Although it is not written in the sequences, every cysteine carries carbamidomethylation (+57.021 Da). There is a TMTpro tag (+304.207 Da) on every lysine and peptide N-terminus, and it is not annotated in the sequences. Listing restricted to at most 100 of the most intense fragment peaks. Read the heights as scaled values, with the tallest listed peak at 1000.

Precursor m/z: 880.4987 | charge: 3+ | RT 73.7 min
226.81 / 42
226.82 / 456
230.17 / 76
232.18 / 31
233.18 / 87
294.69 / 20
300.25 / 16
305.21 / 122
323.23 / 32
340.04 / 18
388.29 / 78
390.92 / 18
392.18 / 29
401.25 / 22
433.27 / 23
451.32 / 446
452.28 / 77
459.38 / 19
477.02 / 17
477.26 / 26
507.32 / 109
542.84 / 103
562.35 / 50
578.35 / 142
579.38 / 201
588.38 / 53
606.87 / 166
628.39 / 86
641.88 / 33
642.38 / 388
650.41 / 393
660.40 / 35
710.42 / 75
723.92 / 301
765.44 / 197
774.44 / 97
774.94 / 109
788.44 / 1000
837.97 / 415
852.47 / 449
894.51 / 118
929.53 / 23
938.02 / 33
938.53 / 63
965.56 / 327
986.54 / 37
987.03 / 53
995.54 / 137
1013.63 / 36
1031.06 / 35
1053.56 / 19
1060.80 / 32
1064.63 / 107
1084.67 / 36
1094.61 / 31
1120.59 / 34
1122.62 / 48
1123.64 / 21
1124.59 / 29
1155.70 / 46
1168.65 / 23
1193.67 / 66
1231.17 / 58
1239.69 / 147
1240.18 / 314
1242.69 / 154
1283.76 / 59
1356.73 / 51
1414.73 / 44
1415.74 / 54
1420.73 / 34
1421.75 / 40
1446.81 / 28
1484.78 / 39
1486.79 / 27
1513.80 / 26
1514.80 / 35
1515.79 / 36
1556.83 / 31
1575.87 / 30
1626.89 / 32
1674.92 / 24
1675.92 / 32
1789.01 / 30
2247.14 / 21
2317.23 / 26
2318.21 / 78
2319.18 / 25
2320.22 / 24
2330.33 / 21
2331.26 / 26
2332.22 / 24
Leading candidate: FKEAAGAYEVLSDAQK (high, 99%)
Modified residues: only the fixed ones
Formula: C101[13C]21H194N22[15N]6O35
Intensity explained: 66%
Bond coverage: 14 of 15
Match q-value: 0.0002
Protein: Chaperone protein DnaJ (dnaJ, Q6MNG0)
Precursor neutral mass: 2638.474 Da
Explained peaks:
b9++: 788.44
y5: 852.47
y1: 451.32
b10++: 837.97
y3: 650.41
b7++: 642.38
y6: 965.56
b8++: 723.92
y2: 579.38
y4: 765.44
b6++: 606.87
b5++: 578.35
b13++: 995.54
cleaved tag: 305.21
b11++: 894.51
b3++: 507.32
y7: 1064.63
b4++: 542.84
b1: 452.28
y8: 1193.67
b12++ M+1: 938.53
b7: 1283.76
b13-NH3++: 987.03
y9: 1356.73
y2-NH3: 562.35
b5: 1155.70
y11: 1484.78
b13-H2O++: 986.54
b4: 1084.67
b3: 1013.63
b14++: 1031.06
b12++: 938.02
y15++: 1094.61
b9: 1575.87
internal YEV: 392.18
b8: 1446.81

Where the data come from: Material from Bdellovibrio bacteriovorus HD100 was analysed. Sample conditions: strain: HD100 and K-12 MG1655; material: cell pellet; genotype: wild type; medium: Ca/HEPES buffer. The digesting enzyme was trypsin. Data acquired on Orbitrap Fusion Lumos.